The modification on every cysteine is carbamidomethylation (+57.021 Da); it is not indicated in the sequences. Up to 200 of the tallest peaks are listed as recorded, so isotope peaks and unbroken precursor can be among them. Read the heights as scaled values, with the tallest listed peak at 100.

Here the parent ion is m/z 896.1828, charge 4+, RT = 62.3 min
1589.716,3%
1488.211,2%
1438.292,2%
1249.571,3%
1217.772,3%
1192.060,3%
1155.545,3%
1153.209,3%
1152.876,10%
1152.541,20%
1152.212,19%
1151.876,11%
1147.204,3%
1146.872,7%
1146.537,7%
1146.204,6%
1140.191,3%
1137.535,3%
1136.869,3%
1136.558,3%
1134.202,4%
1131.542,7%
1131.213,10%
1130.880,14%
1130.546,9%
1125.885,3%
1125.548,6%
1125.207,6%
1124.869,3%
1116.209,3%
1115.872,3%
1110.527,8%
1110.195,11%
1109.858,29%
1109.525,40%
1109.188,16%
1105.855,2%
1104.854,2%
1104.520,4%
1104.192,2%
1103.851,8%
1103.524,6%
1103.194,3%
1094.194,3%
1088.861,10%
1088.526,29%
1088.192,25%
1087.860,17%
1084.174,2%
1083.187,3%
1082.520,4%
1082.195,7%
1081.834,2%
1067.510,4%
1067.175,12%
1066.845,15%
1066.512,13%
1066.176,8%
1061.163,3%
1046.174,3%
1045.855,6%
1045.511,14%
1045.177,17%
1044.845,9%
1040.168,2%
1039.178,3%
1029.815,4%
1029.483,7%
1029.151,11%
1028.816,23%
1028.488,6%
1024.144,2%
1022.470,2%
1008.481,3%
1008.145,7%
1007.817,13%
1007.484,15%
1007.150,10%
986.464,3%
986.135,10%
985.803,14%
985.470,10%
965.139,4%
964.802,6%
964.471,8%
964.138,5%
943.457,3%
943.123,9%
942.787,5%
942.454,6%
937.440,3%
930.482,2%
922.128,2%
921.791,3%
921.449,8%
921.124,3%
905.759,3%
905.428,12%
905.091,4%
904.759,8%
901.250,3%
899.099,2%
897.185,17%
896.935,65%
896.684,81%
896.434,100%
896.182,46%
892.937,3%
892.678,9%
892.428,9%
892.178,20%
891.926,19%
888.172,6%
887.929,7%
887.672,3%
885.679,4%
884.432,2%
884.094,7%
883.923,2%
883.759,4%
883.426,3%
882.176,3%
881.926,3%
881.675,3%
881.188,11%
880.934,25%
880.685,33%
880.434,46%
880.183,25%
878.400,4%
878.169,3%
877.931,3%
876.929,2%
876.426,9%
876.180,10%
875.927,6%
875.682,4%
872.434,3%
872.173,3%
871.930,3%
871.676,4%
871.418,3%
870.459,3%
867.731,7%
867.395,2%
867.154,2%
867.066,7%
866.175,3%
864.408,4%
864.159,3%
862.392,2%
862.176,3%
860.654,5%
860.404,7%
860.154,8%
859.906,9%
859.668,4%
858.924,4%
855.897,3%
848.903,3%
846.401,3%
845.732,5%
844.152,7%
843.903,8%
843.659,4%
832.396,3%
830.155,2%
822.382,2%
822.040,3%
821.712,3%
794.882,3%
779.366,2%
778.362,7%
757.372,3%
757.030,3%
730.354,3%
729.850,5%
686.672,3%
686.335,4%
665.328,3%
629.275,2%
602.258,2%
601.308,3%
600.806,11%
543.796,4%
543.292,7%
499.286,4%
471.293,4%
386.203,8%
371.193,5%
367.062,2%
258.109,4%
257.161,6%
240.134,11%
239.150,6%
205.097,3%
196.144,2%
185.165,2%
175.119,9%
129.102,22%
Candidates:
1) KQELEEILHEM[Oxidation]EARLEEEEDRGQQLQAER | confident, 99%
Mods: oxidation on M11; Elemental formula: C147H241N45O57S; Monoisotopic mass: 3580.7064 Da; Matched intensity: 54%; Bond coverage: 15 of 28; Source protein: Myosin-11 (MYH11, P35749); Position in protein: 917-945; Protein's organism: Homo sapiens; Neutral mass: 3580.702 Da
Annotation: 175.119 is y1 | 239.150 is b2-H2O | 240.134 is b2-NH3 | 257.161 is b2 | 371.193 is internal-QEL | 386.203 is b3 | 471.293 is a4 | 499.286 is b4 | 543.292 is y9++ | 543.796 is y9++ 13C | 600.806 is y10++ | 601.308 is y10++ 13C | 665.328 is y11++ | 686.335 is y17+++ | 686.672 is y17+++ 13C | 729.850 is y12++ | 730.354 is y12++ 13C | 778.362 is y19+++ | 864.159 is y28++++ | 864.408 is y28++++ 13C | 867.066 is y21+++ | 867.395 is y21+++ 13C | 870.459 is b7 | 880.183 is prec-CH4SO++++ | 880.434 is prec-CH4SO++++ 13C | 880.685 is prec-CH4SO++++ 13C2 | 880.934 is prec-CH4SO++++ 13C3 | 891.926 is prec-NH3++++ | 892.178 is prec-NH3++++ 13C | 892.428 is prec-NH3++++ 13C2 | 892.678 is prec-NH3++++ 13C3 | 896.182 is prec++++ | 896.434 is prec++++ 13C | 896.684 is prec++++ 13C2 | 896.935 is prec++++ 13C3 | 904.759 is y22+++ | 905.091 is y22+++ 13C | 905.428 is y22+++ 13C2 | 905.759 is y22+++ 13C3 | 942.454 is y23+++ | 942.787 is y23+++ 13C | 943.123 is y23+++ 13C2 | 943.457 is y23+++ 13C3 | 985.470 is y24+++ | 985.803 is y24+++ 13C | 986.135 is y24+++ 13C2 | 986.464 is y24+++ 13C3 | 1028.488 is y25+++ | 1066.176 is y26+++ | 1066.512 is y26+++ 13C | 1066.845 is y26+++ 13C2 | 1067.175 is y26+++ 13C3 | 1109.188 is y27+++ | 1109.525 is y27+++ 13C | 1109.858 is y27+++ 13C2 | 1110.195 is y27+++ 13C3 | 1151.876 is y28+++ | 1152.212 is y28+++ 13C | 1152.541 is y28+++ 13C2 | 1152.876 is y28+++ 13C3

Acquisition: Species: Homo sapiens. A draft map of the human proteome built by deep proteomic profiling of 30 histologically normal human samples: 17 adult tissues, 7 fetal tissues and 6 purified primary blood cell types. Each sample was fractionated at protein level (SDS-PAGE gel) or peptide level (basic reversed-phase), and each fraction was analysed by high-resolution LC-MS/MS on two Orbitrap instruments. Conditions of this sample: clinical group: histologically normal; time: fetal; material: gut; extract: basic reversed-phase peptide fractionation; method: basic reversed-phase fractionation, LTQ Orbitrap Elite; fraction: 03. The protease here was trypsin. Ions fragmented via HCD.